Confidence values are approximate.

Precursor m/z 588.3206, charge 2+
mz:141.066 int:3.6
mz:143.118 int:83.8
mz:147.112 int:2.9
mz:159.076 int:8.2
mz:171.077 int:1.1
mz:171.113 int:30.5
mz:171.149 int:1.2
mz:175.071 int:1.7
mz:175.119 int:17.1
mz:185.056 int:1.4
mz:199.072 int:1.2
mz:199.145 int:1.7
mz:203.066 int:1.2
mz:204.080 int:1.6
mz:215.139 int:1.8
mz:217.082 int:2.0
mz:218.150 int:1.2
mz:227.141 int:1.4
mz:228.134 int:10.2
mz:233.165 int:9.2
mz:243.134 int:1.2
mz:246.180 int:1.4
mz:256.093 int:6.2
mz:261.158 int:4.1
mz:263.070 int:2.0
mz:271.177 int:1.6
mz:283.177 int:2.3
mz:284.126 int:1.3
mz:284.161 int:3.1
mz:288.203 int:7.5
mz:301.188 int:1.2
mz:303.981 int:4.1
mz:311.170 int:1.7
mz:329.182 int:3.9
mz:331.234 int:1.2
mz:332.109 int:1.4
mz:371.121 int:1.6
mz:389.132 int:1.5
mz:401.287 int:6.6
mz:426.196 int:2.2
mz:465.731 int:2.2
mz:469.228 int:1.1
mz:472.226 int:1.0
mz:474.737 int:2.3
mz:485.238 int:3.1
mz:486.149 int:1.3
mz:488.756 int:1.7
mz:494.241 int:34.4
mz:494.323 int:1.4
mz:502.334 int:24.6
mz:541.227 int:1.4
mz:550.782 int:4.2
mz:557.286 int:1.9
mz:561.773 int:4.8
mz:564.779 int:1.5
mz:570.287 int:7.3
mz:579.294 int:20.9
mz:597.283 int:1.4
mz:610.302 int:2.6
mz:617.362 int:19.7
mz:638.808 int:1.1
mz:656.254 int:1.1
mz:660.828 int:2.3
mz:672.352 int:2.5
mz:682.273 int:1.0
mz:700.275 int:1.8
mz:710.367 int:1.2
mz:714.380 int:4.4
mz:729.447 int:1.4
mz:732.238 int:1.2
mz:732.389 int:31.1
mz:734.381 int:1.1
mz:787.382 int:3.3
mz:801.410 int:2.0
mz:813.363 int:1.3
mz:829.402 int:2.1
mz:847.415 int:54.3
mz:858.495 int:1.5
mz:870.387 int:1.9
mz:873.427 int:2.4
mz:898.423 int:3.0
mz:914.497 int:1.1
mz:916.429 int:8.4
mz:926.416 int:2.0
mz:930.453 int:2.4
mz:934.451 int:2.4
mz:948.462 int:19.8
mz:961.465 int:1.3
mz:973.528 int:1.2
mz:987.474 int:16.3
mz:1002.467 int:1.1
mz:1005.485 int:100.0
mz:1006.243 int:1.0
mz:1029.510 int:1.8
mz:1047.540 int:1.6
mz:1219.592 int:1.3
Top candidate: KLEADMLEVK (prob. 0.90)
Chemical formula: C51H90N12O17S
Calculated monoisotopic mass: 1174.6268 Da
Error: -0.1 ppm
Explained intensity: 5%
Cleavages seen: 7 of 9
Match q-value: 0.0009
Precursor neutral mass: 1174.627 Da
Order not fixed by the main ion series: E3-A4, M6-L7
Labelled peaks: 916.43: y8-H2O, 787.38: y7-H2O, 147.11: y1, 934.45: y8, 930.45: b8, 465.73: b8²⁺, 801.41: b7, 557.29: b5, 1029.51: b9, 1047.54: y9, 246.18: y2, 734.38: y6

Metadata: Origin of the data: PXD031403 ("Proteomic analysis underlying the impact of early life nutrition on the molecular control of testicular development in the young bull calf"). Organism(s): Bos taurus. Conditions of this sample: material: testes parenchyma. Digestion protease: trypsin. MS2 spectra: HCD, acquired on Q Exactive.